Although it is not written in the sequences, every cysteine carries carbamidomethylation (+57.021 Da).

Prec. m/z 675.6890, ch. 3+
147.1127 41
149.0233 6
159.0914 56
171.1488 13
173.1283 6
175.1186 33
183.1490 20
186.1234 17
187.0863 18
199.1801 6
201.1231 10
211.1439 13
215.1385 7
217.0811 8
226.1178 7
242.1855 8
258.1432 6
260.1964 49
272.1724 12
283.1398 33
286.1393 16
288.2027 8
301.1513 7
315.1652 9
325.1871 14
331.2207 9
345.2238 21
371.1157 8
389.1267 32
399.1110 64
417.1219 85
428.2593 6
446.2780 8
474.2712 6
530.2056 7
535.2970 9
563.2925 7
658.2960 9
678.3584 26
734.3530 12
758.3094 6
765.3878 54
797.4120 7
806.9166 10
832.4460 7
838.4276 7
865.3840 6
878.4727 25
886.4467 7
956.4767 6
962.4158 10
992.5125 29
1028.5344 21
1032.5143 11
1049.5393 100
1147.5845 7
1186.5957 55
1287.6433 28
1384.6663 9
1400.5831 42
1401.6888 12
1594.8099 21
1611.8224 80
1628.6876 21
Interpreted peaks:
* 175.1186 = y1+
* 288.2027 = y2+
* 345.2238 = y3+
* 474.2712 = y4+
* 678.3584 = y6+
* 765.3878 = y7+
* 878.4727 = y8+
* 992.5125 = y9+
* 1049.5393 = y10+
* 1186.5957 = y11+
* 1287.6433 = y12+
* 1401.6888 = y13+
* 1611.8224 = y15+
* 286.1393 = b3+
* 1147.5845 = b11+
* 1032.5143 = y10-NH3+
* 1384.6663 = y13-NH3+
* 1594.8099 = y15-NH3+
* 797.4120 = y15-H2O++
* 201.1231 = a2+
* 258.1432 = a3+
* 183.1490 = int PL-CO
* 186.1234 = int GK
* 211.1439 = int PL
* 301.1513 = int N[Deamidated]GK
* 315.1652 = int NLS
* 325.1871 = int PLN
* 563.2925 = int PLNTH
Match: LN[Deamidated]GKPLNTHGNLSGFEGLR
Estimated confidence: highly likely, 95%
Molecular formula: C88H141N27O28 | Calculated monoisotopic mass: 2024.0439 Da | Error: +0.6 ppm | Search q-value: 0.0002 | From protein: Erythrocyte membrane protein, putative (A0A5K4F7L8) | Species: Schistosoma mansoni | Measured neutral mass: 2024.045 Da | Stretches of unproven order: L1-G3, P5-L6, G14-F15

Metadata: Sample: Schistosoma mansoni. Sample conditions: material: male posterior third (back end); time: adult, 45 days after mouse infection; sex: male. enzyme=trypsin.